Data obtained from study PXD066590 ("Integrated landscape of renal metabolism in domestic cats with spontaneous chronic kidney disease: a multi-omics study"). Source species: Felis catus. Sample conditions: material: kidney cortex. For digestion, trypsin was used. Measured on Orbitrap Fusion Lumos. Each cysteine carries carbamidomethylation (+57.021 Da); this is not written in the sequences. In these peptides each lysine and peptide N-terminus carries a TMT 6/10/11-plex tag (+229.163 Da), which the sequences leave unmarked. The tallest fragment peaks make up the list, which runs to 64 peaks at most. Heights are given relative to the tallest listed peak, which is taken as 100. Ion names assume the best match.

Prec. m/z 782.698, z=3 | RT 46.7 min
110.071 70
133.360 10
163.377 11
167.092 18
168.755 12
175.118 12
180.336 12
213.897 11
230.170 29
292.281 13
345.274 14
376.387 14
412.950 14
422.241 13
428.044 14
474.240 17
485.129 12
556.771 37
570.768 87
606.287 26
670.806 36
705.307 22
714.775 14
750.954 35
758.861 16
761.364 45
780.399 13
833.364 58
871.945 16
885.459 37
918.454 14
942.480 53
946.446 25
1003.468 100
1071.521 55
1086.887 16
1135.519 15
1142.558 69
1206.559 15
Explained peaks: 110.071 -> imm. H, 175.118 -> y1, 230.170 -> cleaved tag, 474.240 -> b2, 570.768 -> b8++, 606.287 -> b9++, 670.806 -> b10++, 705.307 -> b4, 761.364 -> precursor-CH4SO+++, 833.364 -> b5, 885.459 -> y8-CH4SO, 918.454 -> a6, 942.480 -> y9-CH4SO, 946.446 -> b6, 1003.468 -> b7, 1071.521 -> y10-CH4SO, 1135.519 -> y10, 1142.558 -> y11-CH4SO, 1206.559 -> y11
Matches: {"EDACQLGHAEGPCLGM(ox)VTR": "firm"}
Modified residues: oxidation on M16
Calculated mass: 2345.0765 Da
Intensity explained: 71%
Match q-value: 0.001
Protein's organism: Felis catus
Observed mass: 2345.072 Da
Stretches of unproven order: E1-D2, A3-C4, G11-T18